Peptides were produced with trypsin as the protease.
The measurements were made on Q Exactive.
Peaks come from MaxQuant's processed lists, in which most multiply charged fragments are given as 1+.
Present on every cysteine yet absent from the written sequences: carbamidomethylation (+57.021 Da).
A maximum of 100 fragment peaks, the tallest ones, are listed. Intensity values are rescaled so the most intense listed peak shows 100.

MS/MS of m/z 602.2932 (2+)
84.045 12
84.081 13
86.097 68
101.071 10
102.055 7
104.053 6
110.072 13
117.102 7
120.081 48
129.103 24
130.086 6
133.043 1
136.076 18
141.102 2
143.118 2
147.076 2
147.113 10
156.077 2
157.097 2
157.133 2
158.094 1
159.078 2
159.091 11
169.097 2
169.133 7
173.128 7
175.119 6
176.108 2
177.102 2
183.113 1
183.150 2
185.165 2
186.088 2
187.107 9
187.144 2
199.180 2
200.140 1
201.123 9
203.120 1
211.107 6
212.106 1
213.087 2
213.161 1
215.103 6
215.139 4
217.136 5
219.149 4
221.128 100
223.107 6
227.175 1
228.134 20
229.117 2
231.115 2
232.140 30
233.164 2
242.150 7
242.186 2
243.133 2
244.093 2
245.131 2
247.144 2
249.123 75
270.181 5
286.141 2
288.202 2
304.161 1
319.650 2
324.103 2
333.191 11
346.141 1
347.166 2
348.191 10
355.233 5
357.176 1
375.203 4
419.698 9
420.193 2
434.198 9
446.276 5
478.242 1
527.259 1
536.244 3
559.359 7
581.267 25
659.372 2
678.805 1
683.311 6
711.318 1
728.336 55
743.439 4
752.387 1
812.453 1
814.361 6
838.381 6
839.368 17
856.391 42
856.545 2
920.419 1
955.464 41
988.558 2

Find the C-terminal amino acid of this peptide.
R, that is, arginine.

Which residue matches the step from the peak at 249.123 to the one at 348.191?
Spacing 99.068 -> valine (V), residue mass 99.068.

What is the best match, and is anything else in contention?
TFVQFFSDGR - firm

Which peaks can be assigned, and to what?
* 221.128 = a2
* 249.123 = b2
* 728.336 = y6
* 120.081 = immonium F
* 856.391 = y7
* 955.464 = y8
* 232.140 = y2
* 581.267 = y5
* 228.134 = int. VQ
* 839.368 = y7-NH3
* 84.045 = immonium Q-NH3
* 348.191 = b3
* 101.071 = immonium Q
* 434.198 = y4
* 419.698 = y7-H2O++
* 175.119 = y1
* 838.381 = y7-H2O
* 375.203 = int. FVQ
* 219.149 = int. FV-CO
* 247.144 = int. FV
* 347.166 = y3
* 231.115 = b2-H2O
* 158.094 = y1-NH3
* 200.140 = int. VQ-CO

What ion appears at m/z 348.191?
The signal at m/z 348.191 is annotated b3: the first 3 residues (TFV), charge 1+.